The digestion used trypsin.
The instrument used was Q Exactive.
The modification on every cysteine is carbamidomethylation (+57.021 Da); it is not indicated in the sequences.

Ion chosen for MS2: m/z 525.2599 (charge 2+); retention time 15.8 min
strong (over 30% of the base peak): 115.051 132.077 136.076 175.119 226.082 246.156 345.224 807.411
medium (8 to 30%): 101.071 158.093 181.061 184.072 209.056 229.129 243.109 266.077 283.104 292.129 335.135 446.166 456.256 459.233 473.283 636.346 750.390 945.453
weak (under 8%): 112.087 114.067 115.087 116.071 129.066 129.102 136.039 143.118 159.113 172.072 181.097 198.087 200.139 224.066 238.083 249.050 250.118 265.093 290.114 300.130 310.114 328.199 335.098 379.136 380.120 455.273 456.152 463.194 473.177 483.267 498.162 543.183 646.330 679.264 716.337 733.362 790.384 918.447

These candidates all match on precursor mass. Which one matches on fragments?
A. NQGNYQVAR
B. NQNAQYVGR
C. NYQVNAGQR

A, peptide NQGNYQVAR. For the b and y ions, the match counts are 9 for A, 3 for B and 1 for C.

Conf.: firm
Peak annotations: 101.071 (imm. Q), 112.087 (imm. R-NH3), 136.076 (imm. Y), 158.093 (y1-NH3), 172.072 (int(GN)), 175.119 (y1), 226.082 (b2-NH3), 229.129 (y2-NH3), 243.109 (b2), 246.156 (y2), 283.104 (b3-NH3), 292.129 (int(YQ)), 300.130 (b3), 328.199 (y3-NH3), 335.135 (int(GNY)), 345.224 (y3), 455.273 (y4-H2O), 456.256 (y4-NH3), 463.194 (int(QGNY)), 473.283 (y4), 636.346 (y5), 733.362 (y6-NH3), 750.390 (y6), 790.384 (y7-NH3), 807.411 (y7), 918.447 (y8-NH3)